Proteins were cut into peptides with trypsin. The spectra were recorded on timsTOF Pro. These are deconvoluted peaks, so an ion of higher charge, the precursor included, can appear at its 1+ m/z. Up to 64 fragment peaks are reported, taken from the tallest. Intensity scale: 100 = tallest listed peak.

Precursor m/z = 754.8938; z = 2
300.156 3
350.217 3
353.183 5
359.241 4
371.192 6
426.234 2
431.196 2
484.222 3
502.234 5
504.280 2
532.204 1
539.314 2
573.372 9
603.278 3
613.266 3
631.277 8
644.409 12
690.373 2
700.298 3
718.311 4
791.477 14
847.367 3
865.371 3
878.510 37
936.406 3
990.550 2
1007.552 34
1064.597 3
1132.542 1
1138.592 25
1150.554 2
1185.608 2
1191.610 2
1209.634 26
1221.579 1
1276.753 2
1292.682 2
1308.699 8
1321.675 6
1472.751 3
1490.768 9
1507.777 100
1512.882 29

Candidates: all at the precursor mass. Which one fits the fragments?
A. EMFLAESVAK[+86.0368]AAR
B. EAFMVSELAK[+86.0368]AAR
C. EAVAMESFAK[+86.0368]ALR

Best fit: C
A count of matched b and y ions gives 1 for A, 2 for B and 20 for C.

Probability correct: 90%
Peak annotations:
359.24,y3
573.37,y4
644.41,y5
791.48,y6
878.51,y7
1007.55,y8
504.28,y8++
1138.59,y9
1209.63,y10
1308.70,y11
690.37,y12++
300.16,b3
371.19,b4
502.23,b5
631.28,b6
718.31,b7
865.37,b8
936.41,b9
1150.55,b10
1221.58,b11
1191.61,y10-H2O
353.18,b4-H2O
484.22,b5-H2O
613.27,b6-H2O
700.30,b7-H2O
847.37,b8-H2O
1132.54,b10-H2O
603.28,a6
431.20,VAME internal